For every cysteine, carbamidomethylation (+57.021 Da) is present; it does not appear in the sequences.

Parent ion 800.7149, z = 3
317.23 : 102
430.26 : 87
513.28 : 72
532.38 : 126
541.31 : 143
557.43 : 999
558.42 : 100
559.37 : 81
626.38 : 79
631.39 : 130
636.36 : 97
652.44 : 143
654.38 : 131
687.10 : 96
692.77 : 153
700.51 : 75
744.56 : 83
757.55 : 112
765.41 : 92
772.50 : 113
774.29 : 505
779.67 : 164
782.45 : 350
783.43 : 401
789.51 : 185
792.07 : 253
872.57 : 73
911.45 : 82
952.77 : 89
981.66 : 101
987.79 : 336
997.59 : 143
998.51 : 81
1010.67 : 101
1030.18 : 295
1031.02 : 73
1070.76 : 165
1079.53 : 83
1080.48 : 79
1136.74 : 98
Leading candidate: KNVPEWFEGGQMPLHM[Oxidation]QMPK
Confidence in the match: uncertain, 50%
Other possibilities: KNVPEWFEGGQMPLHMQM[Oxidation]PK (outside chance, 30%); KNVPEWFEGGQM[Oxidation]PLHMQMPK (outside chance, 5%)
The doubt is over which residue is modified.
Precursor neutral mass: 2399.123 Da
Matched peaks for the leading candidate: 1030.18: y(17)++, 997.59: y(8), 981.66: y(16)++, 1136.74: y(19)++, 687.10: y(17)+++, 998.51: y(8) isotope

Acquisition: The sample was sourced from Cutibacterium granulosum DSM 20700. The peptides result from digestion with trypsin. Tandem mass spectra were obtained on Orbitrap Fusion Lumos by means of CID fragmentation. Fragments were measured at unit resolution, so match them within 0.5 m/z.